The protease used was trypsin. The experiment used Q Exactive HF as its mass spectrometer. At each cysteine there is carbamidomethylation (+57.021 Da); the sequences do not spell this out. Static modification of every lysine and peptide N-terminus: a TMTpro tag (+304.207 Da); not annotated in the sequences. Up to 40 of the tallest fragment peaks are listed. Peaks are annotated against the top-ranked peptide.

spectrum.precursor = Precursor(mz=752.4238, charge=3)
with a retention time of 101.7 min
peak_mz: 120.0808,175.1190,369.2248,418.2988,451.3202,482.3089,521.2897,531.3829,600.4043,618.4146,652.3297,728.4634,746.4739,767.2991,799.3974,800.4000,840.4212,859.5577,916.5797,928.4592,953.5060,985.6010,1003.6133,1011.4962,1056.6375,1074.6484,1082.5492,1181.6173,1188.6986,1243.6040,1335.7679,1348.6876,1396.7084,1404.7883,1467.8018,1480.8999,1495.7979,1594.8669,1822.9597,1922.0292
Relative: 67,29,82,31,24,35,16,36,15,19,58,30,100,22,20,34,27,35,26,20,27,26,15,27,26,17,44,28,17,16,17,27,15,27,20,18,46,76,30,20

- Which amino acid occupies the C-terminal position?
  The residue is arginine (R).

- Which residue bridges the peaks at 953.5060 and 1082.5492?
  Delta = 129.0432; match: glutamate (E) (residue mass 129.0426).

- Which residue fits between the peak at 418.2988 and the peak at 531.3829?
  It works out to 113.0841, which fits leucine or isoleucine (L/I) (residue mass 113.0841).

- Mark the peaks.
  175.12: y(1)
369.22: y(3)
482.31: y(4)
840.42: y(7)
953.51: y(8)
1082.55: y(9)
1181.62: y(10)
1396.71: y(13)
418.30: b(1)
531.38: b(2)
618.41: b(3)
746.47: b(4)
859.56: b(5)
916.58: b(6)
1003.61: b(7)
1074.65: b(8)
600.40: b(3)-H2O
728.46: b(4)-H2O
985.60: b(7)-H2O
1056.64: b(8)-H2O

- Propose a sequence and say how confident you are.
  ILSQLGSAVELNEDIPPR
Confidence: 99%

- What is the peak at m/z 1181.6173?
  m/z 1181.6173 is y(10): the last 10 residues (VELNEDIPPR), charge 1+.

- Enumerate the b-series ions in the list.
  b1, b2, b3, b4, b5, b6, b7 and b8.

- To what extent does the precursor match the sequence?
  The expected m/z is 752.4237, making the error +0.1 ppm.

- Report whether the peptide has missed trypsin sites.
  Zero.